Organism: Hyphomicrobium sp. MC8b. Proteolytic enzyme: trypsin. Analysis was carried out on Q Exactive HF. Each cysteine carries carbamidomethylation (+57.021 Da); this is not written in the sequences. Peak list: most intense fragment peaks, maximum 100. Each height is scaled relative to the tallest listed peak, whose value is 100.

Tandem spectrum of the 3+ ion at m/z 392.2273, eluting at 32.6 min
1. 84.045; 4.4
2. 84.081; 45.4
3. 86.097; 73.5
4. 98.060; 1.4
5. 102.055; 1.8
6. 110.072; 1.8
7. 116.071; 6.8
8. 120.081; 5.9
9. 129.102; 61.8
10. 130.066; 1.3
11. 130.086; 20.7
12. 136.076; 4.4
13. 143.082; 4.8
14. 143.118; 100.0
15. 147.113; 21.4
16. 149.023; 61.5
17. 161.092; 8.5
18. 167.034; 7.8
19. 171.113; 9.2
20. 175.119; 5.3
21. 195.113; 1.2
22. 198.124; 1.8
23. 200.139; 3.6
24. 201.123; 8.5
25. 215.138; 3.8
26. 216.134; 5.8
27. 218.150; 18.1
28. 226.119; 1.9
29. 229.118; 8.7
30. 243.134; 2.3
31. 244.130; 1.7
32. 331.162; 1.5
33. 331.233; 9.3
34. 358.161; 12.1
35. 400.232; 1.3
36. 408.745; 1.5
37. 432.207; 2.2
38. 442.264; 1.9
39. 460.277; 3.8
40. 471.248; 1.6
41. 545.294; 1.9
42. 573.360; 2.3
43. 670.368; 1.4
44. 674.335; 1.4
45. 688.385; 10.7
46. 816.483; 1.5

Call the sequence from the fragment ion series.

The precursor ion (m/z 392.2273, charge 3+) has a neutral mass of 1173.660 Da.

Start at 19.018 (water plus a proton) and follow the y series from the C-terminus:
y1 147.113: +128.095 = K
y2 218.150: +71.037 = A
y3 331.233: +113.083 = L/I
y4 460.277: +129.044 = E
y5 573.360: +113.083 = L/I
y6 688.385: +115.025 = D
y7 816.483: +128.098 = K
Beyond the last y ion, up to the whole peptide (MH+): 358.18 = an unresolved gap

What the steps support is <gap 358.18>KDLELAK; they leave the rest open. Mass does not tell L from I, so L stands for either.

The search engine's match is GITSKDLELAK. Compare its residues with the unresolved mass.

358.18: GITS, 358.185 by calculation
Whole peptide: calculated 1173.661 Da, measured 1173.660.

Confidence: secure
Ion assignments:
84.045: imm. E-H2O
84.081: imm. K-NH3
86.097: imm. L/I
102.055: imm. E
129.102: y1-H2O
130.086: y1-NH3
143.118: a2
147.113: y1
171.113: b2
198.124: internal SK-H2O
200.139: y2-H2O
201.123: y2-NH3
215.138: internal IT
216.134: internal SK
218.150: y2
229.118: internal DL
243.134: internal LE
244.130: internal KD
331.162: internal SKD
331.233: y3
358.161: internal DLE
400.232: y7-NH3++
408.745: y7++
432.207: internal TSKD
442.264: y4-H2O
460.277: y4
471.248: internal DLEL
573.360: y5
688.385: y6
816.483: y7